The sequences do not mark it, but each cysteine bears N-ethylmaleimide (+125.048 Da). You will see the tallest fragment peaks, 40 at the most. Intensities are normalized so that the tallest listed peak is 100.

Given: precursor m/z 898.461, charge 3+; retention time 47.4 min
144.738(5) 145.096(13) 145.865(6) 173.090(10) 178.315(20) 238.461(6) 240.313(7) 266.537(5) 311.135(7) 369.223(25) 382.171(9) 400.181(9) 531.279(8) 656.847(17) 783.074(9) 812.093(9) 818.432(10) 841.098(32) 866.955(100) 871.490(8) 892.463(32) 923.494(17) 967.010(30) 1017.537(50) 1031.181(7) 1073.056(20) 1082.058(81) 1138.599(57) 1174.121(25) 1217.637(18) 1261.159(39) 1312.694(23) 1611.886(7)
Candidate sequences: {"TASSALETSLPHSVGPESATTTAKPPR": "99%"}
Modifications: none | Elemental formula: C114H189N33O42 | Cleavages seen: 13 of 26 | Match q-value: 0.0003 | Measured neutral mass: 2692.361 Da | Stretches of unproven order: T1-A2, H12-V14, G15-A19, T20-K24, P25-R27
Ion assignments:
a2	145.096
b2	173.090
y3	369.223
b5-H2O	400.181
b6	531.279
y13²⁺	656.847
y24³⁺	812.093
y16²⁺	818.432
y25³⁺	841.098
y17²⁺	866.955
y8	871.490
precursor-H2O³⁺	892.463
y18²⁺	923.494
y19²⁺	967.010
y20²⁺	1017.537
y21-H2O²⁺	1073.056
y21²⁺	1082.058
y22²⁺	1138.599
y23²⁺	1174.121
y24²⁺	1217.637
y25²⁺	1261.159
y13	1312.694

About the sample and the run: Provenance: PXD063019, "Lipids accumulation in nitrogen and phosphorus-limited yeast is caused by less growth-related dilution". Species listed for the study: Yarrowia lipolytica and Rhodotorula toruloides. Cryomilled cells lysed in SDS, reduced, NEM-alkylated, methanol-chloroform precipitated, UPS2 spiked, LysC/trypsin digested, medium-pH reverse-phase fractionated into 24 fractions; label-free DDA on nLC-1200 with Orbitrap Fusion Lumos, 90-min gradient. The sample: strain: IFO0880; material: cells; method: label-free data-dependent acquisition, Orbitrap Fusion Lumos. The protein sample was treated with trypsin for digestion. Note that fragmentation was by HCD.